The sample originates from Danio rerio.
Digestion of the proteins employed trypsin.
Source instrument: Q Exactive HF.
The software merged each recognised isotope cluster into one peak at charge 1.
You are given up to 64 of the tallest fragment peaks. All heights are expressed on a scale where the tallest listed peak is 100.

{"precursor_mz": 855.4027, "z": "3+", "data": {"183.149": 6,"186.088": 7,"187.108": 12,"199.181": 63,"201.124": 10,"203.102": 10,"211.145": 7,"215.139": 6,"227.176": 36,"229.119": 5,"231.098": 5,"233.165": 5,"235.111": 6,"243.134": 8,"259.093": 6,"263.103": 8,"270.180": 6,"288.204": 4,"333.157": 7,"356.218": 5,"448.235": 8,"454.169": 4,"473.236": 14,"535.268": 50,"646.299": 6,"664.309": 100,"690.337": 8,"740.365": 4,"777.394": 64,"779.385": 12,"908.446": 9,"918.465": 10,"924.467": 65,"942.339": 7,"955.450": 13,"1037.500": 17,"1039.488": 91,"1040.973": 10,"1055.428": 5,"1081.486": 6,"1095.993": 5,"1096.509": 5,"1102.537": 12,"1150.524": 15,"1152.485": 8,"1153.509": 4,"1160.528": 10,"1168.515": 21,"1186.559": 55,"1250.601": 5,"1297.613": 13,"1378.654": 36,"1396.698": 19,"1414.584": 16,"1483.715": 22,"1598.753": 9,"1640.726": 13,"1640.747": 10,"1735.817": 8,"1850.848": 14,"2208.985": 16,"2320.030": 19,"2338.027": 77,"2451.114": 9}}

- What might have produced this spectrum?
  LLEETEGGHDSPLFDFIESC[+57.0215]LR (confidence 99%)

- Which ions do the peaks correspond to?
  [(664.309, "y5+"), (1039.488, "y8+"), (2338.027, "y20+"), (924.467, "y7+"), (777.394, "y6+"), (199.181, "a2+"), (1186.559, "y9+"), (535.268, "y4+"), (227.176, "b2+"), (1378.654, "b13+"), (1483.715, "y12+"), (1168.515, "b11+"), (1396.698, "y11+"), (2320.030, "y20-H2O+"), (2208.985, "y19+"), (1160.528, "y20-H2O++"), (203.102, "internal ET-CO"), (1640.747, "b15+"), (2451.114, "y21+"), (1598.753, "y13+"), (243.134, "internal LE"), (690.337, "y11-NH3++"), (448.235, "y3+"), (263.103, "internal FD"), (1735.817, "y14+"), (211.145, "internal PL"), (183.149, "internal PL-CO"), (215.139, "internal LE-CO"), (1081.486, "b10+"), (646.299, "y5-H2O+"), (259.093, "internal EE"), (231.098, "internal ET"), (1095.993, "y19-H2O++"), (356.218, "b3+"), (288.204, "y2+")]

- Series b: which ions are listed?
  b2, b3, b10, b11, b13 and b15.

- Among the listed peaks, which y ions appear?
  y2, y3, y4, y5, y6, y7, y8, y9, y11, y12, y13, y14, y19, y20 and y21.

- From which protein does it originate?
  Coatomer subunit gamma-2 (copg2, Q9PUE4), residues 239 to 260.